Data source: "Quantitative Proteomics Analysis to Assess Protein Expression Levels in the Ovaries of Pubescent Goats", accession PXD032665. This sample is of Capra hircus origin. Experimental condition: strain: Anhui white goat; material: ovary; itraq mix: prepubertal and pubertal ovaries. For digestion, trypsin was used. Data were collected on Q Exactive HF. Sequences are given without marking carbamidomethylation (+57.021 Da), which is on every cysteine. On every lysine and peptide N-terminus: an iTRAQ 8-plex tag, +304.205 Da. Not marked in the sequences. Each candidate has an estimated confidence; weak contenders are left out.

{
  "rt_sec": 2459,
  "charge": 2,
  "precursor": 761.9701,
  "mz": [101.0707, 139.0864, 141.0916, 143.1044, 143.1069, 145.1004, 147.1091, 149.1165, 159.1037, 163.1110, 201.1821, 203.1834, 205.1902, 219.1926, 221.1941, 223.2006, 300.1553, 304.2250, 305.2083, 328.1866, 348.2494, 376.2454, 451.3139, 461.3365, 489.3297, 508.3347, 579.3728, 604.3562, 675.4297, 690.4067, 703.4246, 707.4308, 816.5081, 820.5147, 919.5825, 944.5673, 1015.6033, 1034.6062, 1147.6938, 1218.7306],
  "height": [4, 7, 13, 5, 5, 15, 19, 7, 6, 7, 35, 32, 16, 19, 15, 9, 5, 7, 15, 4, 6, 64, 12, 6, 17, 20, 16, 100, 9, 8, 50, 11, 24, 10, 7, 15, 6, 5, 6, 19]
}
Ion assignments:
| m/z | ion |
|---|---|
| 451.3139 | y1 +K |
| 508.3347 | y2 +G |
| 579.3728 | y3 +A |
| 707.4308 | y4 +Q |
| 820.5147 | y5 +I |
| 919.5825 | y6 +V |
| 1034.6062 | y7 +D |
| 1147.6938 | y8 +L |
| 376.2454 | b1 +A |
| 489.3297 | b2 +L |
| 604.3562 | b3 +D |
| 703.4246 | b4 +V |
| 816.5081 | b5 +I |
| 944.5673 | b6 +Q |
| 1015.6033 | b7 +A |
| 690.4067 | y4-NH3 |
| 348.2494 | a1 |
| 461.3365 | a2 |
| 675.4297 | a4 |
| 328.1866 | internal LDV |
| 101.0707 | imm Q |
| 305.2083 | tag ion |
ID: ALDVIQAGK
Confidence in the match: 99%
Modified residues: only the fixed ones
Molecular formula: C54[13C]14H119N17[15N]2O19
Intensity explained: 63%
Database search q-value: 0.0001
Protein match: DnaJ homolog subfamily C member 8 (DNAJC8, A0A452G7V3)
Residues: 119-127
Observed mass: 1521.926 Da